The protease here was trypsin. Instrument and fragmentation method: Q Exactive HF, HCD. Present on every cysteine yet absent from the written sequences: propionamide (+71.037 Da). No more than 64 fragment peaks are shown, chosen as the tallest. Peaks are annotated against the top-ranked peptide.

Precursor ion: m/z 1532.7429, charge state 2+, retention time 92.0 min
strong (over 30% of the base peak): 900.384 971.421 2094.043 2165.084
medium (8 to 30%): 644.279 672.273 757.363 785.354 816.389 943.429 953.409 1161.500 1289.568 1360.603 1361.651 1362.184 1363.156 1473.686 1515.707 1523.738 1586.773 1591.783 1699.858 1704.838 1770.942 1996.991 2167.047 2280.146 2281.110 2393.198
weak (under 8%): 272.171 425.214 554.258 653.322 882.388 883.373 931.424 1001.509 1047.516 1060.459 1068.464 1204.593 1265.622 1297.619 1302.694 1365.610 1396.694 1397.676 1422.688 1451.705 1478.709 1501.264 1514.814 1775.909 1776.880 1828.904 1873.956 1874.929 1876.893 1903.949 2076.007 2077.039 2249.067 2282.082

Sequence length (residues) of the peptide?
A total of 27 residues.

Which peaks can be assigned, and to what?
425.214 y3; 554.258 y4; 653.322 y5; 816.389 y6; 931.424 y7; 1060.459 y8; 1161.500 y9; 1289.568 y10; 1360.603 y11; 1473.686 y12; 1586.773 y13; 1699.858 y14; 1828.904 y15; 1996.991 y17; 2094.043 y18; 1047.516 y18(2+); 2165.084 y19; 2280.146 y20; 2393.198 y21; 1265.622 y22(2+); 1422.688 y25(2+); 672.273 b6; 785.354 b7; 900.384 b8; 971.421 b9; 1068.464 b10; 1365.610 b13; 1478.709 b14; 1591.783 b15; 1704.838 b16; 1775.909 b17; 1903.949 b18; 2249.067 b21; 2076.007 y18-18; 2077.039 y18-17; 882.388 b8-18; 883.373 b8-17; 953.409 b9-18; 644.279 a6; 757.363 a7; 943.429 a9; 1523.738 precursor-18(2+)

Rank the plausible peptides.
* YGGQEHLDAPPAELLLAQTEDYVEYSR [0.99]

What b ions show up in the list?
b6, b7, b8, b9, b10, b13, b14, b15, b16, b17, b18 and b21.